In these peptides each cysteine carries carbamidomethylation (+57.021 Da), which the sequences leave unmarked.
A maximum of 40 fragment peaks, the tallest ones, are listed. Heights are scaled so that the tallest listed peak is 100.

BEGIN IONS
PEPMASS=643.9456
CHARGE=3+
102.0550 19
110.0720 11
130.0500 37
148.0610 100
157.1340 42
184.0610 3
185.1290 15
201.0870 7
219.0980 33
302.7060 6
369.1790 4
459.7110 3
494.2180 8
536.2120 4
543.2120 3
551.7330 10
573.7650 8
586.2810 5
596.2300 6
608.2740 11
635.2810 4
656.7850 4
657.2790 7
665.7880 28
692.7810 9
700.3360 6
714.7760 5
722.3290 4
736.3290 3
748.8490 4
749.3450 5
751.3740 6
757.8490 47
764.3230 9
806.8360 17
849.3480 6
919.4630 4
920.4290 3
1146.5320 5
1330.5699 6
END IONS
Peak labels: [(102.0550, "imm. E"), (110.0720, "imm. H"), (130.0500, "y1-H2O"), (148.0610, "y1"), (157.1340, "a2"), (185.1290, "b2"), (201.0870, "y2-H2O"), (219.0980, "y2"), (369.1790, "b4-H3PO4"), (536.2120, "int PAHDD"), (586.2810, "b11-H3PO4++"), (692.7810, "b12++"), (700.3360, "b13-H3PO4++"), (751.3740, "b7-H3PO4"), (757.8490, "b14-H3PO4++"), (806.8360, "b14++"), (849.3480, "b7"), (919.4630, "b9-H3PO4")]
Hits: {"AIDS(ph)PERPAHDDLDVAE": "near certain"}
Modifications: phosphorylation on S4
Error: -0.2 ppm
Intensity explained: 72%
Backbone bonds with an ion: 6 of 16
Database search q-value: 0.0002
From protein: RRM domain-containing protein (NCU03990, V5INA7)
Taxon: Neurospora crassa
Measured neutral mass: 1928.815 Da

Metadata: Source organism: Neurospora crassa. Sample conditions: strain: FGSC 2489; genotype: wild type; medium: Vogel's salts, pre-grown on 2% sucrose; treatment: D-galacturonic acid + L-rhamnose; dose: 1 mM each; time: 2 minute; extract: IMAC phosphopeptide enrichment. Protease for the digest: trypsin. The instrument used was Q Exactive.